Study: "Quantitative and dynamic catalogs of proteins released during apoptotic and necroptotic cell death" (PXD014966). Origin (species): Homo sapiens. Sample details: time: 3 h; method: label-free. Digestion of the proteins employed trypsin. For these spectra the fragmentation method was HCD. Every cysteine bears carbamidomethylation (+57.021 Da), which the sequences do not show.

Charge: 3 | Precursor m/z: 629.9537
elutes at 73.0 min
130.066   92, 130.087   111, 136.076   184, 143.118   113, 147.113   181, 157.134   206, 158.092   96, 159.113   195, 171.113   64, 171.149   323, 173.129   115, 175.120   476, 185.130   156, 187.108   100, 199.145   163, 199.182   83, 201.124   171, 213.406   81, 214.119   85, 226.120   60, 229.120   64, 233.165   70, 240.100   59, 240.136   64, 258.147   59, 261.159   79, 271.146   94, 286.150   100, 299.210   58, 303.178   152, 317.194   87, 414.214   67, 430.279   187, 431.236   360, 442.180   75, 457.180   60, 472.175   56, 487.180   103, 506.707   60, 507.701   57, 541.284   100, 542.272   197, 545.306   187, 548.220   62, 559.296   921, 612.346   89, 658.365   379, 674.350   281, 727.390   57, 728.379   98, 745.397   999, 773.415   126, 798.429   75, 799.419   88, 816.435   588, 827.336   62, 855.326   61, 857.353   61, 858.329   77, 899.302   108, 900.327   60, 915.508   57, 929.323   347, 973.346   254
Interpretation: IATSLDGFDVASVQQQR and an iron(III) ion in place of three protons (+52.911 Da), position not fixed by the fragments (0.90)
Protein match: Perilipin-3 (PLIN3, O60664)
Protein positions: 214-230
Protein's organism: Homo sapiens
Peak annotations:
175.120 y_1+ +R
303.178 y_2+ +Q
431.236 y_3+ +Q
559.296 y_4+ +Q
658.365 y_5+ +V
745.397 y_6+ +S
816.435 y_7+ +A
915.508 y_8+ +V
185.130 b_2+ +IA
858.329 b_8+
973.346 b_9+ +D
158.092 y_1-NH3+
286.150 y_2-NH3+
414.214 y_3-NH3+
541.284 y_4-H2O+
542.272 y_4-NH3+
727.390 y_6-H2O+
798.429 y_7-H2O+
157.134 a_2+
143.118 int(VA-CO)
159.113 int(SV-CO)
171.113 int(VA)
173.129 int(SL-CO)
187.108 int(SV)
201.124 int(SL)
240.136 int(VAS-H2O)
258.147 int(VAS)